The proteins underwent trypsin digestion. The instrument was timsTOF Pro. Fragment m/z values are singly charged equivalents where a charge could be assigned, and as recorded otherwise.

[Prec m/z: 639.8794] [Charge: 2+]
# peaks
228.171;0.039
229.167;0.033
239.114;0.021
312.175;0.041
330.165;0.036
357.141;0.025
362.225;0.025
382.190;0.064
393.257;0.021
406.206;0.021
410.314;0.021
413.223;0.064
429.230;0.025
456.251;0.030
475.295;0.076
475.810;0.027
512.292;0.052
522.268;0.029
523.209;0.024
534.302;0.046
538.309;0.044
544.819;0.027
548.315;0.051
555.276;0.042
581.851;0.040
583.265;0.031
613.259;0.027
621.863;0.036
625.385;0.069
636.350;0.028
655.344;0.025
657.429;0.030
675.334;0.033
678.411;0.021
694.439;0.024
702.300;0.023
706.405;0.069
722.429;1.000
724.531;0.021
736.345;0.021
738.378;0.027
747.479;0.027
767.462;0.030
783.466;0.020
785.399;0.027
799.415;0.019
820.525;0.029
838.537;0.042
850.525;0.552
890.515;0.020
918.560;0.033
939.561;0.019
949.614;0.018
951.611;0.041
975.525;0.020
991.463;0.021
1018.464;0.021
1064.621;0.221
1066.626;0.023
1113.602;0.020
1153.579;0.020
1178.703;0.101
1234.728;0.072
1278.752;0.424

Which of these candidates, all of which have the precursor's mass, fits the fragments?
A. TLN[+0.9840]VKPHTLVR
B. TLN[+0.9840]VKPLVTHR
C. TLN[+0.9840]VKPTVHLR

The answer is TLN[+0.9840]VKPLVTHR, option B.

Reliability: firm, 99%
Interpreted peaks: y2 = 312.175 | y3 = 413.223 | y4 = 512.292 | y5 = 625.385 | y6 = 722.429 | y7 = 850.525 | y8(2+) = 475.295 | y9 = 1064.621 | b3 = 330.165 | b4 = 429.230 | b7 = 767.462 | prec = 1278.752 | internal-VK = 228.171 | internal-TH = 239.114 | internal-PLVTH = 548.315